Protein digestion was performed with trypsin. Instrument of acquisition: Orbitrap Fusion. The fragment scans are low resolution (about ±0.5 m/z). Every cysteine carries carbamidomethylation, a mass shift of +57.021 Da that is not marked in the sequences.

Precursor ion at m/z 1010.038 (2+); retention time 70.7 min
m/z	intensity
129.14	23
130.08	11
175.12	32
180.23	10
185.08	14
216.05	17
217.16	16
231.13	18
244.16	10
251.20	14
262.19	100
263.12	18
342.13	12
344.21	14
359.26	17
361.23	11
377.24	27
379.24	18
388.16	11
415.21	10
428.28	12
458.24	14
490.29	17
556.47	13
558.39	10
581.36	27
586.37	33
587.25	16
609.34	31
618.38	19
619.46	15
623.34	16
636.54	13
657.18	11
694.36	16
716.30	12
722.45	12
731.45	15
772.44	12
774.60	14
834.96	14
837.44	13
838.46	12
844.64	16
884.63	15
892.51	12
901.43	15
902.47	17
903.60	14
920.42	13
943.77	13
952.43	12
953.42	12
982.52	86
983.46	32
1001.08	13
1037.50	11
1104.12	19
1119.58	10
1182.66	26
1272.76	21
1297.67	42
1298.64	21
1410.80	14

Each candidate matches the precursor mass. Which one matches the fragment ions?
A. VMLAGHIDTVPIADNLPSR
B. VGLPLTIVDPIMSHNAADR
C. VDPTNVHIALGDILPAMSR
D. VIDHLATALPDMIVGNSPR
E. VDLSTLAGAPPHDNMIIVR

Final answer: A, VMLAGHIDTVPIADNLPSR.

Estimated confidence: confident
Identified fragments: {"y(1)": 175.12, "b(2)": 231.13, "y(2)-H2O": 244.16, "y(2)": 262.19, "b(3)": 344.21, "y(3)": 359.26, "b(4)": 415.21, "a(6)": 581.36, "y(5)": 586.37, "y(5) isotope": 587.25, "b(6)": 609.34, "a(7)": 694.36, "b(7)": 722.45, "y(7)": 772.44, "y(14)^2 or b(15)^2": 774.60, "b(8)": 837.44, "b(9)-H2O": 920.42, "y(9)": 982.52, "y(9) isotope": 983.46, "prec-H2O^2": 1001.08, "b(10)": 1037.50, "y(11)": 1182.66, "y(12)": 1297.67, "y(12) isotope": 1298.64, "y(13)": 1410.80}